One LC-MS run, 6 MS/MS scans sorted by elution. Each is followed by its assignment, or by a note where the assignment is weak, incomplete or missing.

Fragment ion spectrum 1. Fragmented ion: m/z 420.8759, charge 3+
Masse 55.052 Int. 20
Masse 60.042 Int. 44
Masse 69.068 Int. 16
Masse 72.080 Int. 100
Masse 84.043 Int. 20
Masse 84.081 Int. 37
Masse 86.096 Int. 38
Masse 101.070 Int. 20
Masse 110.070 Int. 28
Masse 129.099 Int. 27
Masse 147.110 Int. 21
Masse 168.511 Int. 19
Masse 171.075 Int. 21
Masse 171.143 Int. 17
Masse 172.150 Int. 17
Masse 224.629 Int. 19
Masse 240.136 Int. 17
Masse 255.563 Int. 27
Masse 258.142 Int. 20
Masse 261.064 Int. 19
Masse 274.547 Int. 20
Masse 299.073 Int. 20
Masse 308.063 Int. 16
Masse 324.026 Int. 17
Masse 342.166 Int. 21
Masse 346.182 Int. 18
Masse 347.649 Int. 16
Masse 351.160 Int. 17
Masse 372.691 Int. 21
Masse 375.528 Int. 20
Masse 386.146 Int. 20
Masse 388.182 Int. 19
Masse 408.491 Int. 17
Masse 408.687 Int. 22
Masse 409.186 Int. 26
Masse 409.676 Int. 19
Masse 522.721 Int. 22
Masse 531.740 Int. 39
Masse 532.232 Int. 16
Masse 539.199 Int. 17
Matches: no peptide assigned

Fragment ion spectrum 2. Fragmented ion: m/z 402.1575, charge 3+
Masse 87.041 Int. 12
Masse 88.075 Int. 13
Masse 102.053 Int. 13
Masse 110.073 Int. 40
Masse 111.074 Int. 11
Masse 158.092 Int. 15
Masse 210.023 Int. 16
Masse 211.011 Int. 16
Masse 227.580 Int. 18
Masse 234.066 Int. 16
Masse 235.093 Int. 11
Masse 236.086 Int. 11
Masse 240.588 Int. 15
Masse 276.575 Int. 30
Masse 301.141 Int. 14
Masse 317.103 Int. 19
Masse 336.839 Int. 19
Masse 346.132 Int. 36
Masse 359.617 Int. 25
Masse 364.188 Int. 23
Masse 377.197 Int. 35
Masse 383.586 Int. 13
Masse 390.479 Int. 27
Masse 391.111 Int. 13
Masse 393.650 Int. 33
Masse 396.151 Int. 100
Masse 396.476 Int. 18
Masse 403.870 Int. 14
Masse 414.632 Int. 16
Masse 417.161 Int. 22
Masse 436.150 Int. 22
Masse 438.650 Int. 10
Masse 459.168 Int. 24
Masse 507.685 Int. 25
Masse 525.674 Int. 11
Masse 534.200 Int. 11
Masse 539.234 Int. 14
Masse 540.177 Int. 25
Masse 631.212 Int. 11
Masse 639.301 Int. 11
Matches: none found

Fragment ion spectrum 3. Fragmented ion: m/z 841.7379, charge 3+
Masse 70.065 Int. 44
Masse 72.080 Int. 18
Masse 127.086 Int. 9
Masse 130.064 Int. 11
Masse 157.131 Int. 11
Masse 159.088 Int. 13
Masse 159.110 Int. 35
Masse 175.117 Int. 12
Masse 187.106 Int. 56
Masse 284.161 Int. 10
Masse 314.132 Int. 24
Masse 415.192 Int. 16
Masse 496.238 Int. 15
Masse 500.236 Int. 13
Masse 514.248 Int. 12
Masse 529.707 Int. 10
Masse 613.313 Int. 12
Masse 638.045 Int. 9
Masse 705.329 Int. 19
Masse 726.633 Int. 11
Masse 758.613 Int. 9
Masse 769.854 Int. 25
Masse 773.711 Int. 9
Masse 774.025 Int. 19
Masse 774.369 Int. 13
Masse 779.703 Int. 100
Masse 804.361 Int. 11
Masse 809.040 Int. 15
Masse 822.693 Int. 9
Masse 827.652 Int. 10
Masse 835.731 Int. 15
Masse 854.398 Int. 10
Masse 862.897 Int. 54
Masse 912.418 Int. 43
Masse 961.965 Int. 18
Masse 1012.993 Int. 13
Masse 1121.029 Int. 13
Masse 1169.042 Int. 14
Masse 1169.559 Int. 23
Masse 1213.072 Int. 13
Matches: {"VSPDTTVVWEWTGN(-17.03)GGTHNVVER": "doubtful", "VSPDTTVVWEWTGNGGTHN(-17.03)VVER": "doubtful"}
Positional isomers that this scan does not fully resolve.
Peak assignments (first sequence):
  70.065 imm(P)
  72.080 imm(V)
  159.110 a2
  175.117 y1
  187.106 b2
  284.161 b3
  314.132 internal-PDT
  500.236 b5
  514.248 internal-PDTTV
  705.329 y13++
  769.854 y14++
  779.703 y21+++
  835.731 p-H2O+++
  862.897 y15++
  912.418 y16++
  961.965 y17++
  1169.042 y21++

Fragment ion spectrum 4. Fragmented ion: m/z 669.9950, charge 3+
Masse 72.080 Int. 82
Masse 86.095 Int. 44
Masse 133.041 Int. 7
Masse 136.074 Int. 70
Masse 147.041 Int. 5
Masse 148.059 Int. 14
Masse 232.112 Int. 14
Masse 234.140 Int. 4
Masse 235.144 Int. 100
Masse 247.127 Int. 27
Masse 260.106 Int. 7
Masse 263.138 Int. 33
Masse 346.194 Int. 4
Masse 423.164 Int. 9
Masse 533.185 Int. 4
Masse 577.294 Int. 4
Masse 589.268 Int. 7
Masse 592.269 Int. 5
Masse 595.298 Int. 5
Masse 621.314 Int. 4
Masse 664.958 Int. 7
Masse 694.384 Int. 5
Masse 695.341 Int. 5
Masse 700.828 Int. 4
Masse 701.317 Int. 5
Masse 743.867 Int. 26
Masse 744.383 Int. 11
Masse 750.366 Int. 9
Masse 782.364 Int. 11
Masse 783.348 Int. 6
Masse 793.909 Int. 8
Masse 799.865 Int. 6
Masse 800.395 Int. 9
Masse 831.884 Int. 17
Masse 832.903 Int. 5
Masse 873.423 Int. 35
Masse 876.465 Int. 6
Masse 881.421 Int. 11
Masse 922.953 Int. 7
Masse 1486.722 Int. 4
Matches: no reliable match

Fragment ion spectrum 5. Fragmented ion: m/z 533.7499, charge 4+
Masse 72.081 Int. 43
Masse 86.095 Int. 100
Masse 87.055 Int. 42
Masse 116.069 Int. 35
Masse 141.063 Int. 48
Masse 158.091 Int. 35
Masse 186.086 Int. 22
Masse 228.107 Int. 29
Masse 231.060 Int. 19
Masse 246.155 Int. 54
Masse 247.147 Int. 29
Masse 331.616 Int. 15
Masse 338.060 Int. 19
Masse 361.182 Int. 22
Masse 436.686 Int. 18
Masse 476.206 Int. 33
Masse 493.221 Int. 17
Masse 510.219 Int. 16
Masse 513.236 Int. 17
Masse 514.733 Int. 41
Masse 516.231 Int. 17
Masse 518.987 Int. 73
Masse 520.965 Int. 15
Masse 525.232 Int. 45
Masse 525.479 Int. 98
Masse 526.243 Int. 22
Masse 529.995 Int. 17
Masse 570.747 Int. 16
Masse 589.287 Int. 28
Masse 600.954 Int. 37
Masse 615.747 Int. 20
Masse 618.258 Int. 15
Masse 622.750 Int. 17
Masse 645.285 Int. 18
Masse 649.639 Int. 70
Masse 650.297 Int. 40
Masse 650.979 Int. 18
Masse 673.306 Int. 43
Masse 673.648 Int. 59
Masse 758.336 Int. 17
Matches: {"NAFRPGTVDELYAALDDAR with a calcium ion in place of two protons (+37.947 Da) (unlocalised)": "tentative"}
Peak assignments:
  72.081 imm(V)
  86.095 imm(L/I)
  87.055 a1
  158.091 a2
  186.086 b2
  246.155 y2
  361.182 y3
  476.206 y4
  589.287 y5
  649.639 y17+++
  673.306 y18+++

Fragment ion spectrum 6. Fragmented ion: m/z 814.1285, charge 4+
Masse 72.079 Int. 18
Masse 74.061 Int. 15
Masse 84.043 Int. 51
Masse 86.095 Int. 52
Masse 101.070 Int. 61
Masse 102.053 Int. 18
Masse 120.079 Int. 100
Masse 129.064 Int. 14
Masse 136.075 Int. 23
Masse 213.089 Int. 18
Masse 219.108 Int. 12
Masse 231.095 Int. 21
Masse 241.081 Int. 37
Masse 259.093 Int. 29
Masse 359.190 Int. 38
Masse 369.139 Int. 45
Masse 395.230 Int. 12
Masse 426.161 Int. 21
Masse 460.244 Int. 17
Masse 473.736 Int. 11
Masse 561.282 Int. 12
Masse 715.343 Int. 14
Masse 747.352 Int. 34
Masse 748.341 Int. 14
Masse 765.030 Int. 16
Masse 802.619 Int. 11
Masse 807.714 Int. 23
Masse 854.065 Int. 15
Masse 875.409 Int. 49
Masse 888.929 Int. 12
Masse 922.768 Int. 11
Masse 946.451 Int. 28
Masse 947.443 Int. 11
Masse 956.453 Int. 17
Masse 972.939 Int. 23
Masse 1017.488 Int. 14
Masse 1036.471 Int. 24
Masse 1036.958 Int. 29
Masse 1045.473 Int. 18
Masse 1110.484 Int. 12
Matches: {"EEQGSFQVGYLAGLLTTQEFAAGAGETTPDK and a calcium ion in place of two protons (+37.947 Da), position not fixed by the fragments": "tentative"}
Peak assignments:
  72.079 imm(V)
  74.061 y1++
  86.095 imm(L/I)
  101.070 imm(Q)
  102.053 a1
  120.079 imm(F)
  136.075 imm(Y)
  213.089 internal-PD
  231.095 a2
  241.081 b2-H2O
  259.093 b2
  359.190 y3
  369.139 b3-H2O
  426.161 b4-H2O
  460.244 y4
  473.736 y10++
  561.282 y5
  747.352 y7
  875.409 y9
  946.451 y10
  972.939 y19++
  1017.488 y11

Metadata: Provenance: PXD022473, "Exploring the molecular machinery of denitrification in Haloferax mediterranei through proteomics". The sample material stems from Haloferax mediterranei ATCC 33500. The study characterises the membrane proteome of the haloarchaeon Haloferax mediterranei grown anaerobically with nitrate (denitrifying conditions). Membranes were solubilised with Triton X-100 into micelles, which were enriched for denitrification enzymes by two anion-exchange chromatography steps, and the crude extract and eluates were analysed by LC-MS/MS. Sample details: strain: R-4 (ATCC 33500); material: membrane fraction (detergent micelles); genotype: wild type; treatment: anaerobic with 50 mM nitrate (denitrifying); time: 6 days anaerobic incubation; medium: 20% salt water with 0.5% yeast extract; extract: Triton X-100 solubilised membrane proteins; method: reversed-phase peptide LC, positive ESI QTOF, Auto MS/MS. Proteolysis was carried out with trypsin. Fragmentation method: CID.